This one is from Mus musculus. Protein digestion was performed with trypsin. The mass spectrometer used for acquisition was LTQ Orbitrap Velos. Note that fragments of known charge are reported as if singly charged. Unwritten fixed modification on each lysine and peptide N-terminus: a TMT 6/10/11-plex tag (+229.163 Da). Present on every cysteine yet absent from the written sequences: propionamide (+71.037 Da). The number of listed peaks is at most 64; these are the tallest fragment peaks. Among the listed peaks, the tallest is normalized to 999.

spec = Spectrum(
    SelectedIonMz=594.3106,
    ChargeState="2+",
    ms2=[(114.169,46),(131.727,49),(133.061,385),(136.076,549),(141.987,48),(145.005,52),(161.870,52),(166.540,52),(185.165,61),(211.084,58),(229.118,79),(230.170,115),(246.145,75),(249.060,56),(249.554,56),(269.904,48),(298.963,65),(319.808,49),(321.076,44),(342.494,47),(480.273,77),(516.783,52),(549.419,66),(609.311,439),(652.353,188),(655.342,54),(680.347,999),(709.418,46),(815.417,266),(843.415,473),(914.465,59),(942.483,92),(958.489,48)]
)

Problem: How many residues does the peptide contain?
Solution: It has 8 residues.

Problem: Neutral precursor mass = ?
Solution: The m/z less the proton mass (1.00728), all multiplied by 2, is 1186.607 Da.

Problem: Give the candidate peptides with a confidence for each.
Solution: SYEAYVLN
ID confidence: confident, 99%

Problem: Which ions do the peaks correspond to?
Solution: 133.061 y1; 136.076 immonium Y; 229.118 y2-17; 230.170 intact tag; 246.145 y2; 480.273 b2; 609.311 b3; 652.353 a4; 680.347 b4; 815.417 a5; 843.415 b5; 942.483 b6

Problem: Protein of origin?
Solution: Sodium/potassium-transporting ATPase subunit beta-1 (Atp1b1, P14094), residues 97 to 104.